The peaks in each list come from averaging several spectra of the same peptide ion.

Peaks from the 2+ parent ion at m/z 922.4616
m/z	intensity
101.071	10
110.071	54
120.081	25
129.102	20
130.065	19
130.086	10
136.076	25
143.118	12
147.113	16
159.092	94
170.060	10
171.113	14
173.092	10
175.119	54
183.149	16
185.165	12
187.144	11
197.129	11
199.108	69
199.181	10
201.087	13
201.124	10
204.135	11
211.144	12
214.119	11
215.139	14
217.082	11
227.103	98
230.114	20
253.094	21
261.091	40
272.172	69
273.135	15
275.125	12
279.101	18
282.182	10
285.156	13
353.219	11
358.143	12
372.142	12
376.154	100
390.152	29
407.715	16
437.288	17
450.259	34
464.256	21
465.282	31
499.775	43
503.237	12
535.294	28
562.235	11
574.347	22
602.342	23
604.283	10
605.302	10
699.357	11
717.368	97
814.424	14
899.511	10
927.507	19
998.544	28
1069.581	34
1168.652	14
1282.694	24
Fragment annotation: 110.07 is immonium H, 143.12 is int(AV-CO), 159.09 is immonium W, 171.11 is int(AV), 183.15 is int(PI-CO), 187.14 is a2, 197.13 is b2-H2O, 199.11 is int(PE-CO), 211.14 is int(PI), 214.12 is int(VN), 215.14 is b2, 227.10 is int(PE), 253.09 is int(HD), 261.09 is y2-H2O, 275.13 is int(HH), 279.10 is y2, 282.18 is int(PIA), 285.16 is int(AVN), 353.22 is int(PIAA), 358.14 is y3-H2O, 376.15 is y3, 390.15 is int(HHD), 437.29 is a4, 464.26 is b8²⁺, 465.28 is b4, 499.78 is b9²⁺, 503.24 is int(IHHD), 535.29 is b10²⁺, 562.24 is y4, 574.35 is a5, 602.34 is b5, 699.36 is b6-H2O, 717.37 is b6, 814.42 is b7, 899.51 is a8, 927.51 is b8, 998.54 is b9, 1069.58 is b10, 1168.65 is b11, 1282.69 is b12
Suggested sequence: ITIHHDPIAAVNWPEM, confident, 99%
Modified residues: none
Elemental formula: C84H126N22O23S
Monoisotopic mass: 1842.9087 Da
Backbone bonds with an ion: 12 of 15
Order not shown by the fragments: I1-T2, I3-H4, E15-M16

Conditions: Derived from Escherichia coli. Fragmentation type: HCD.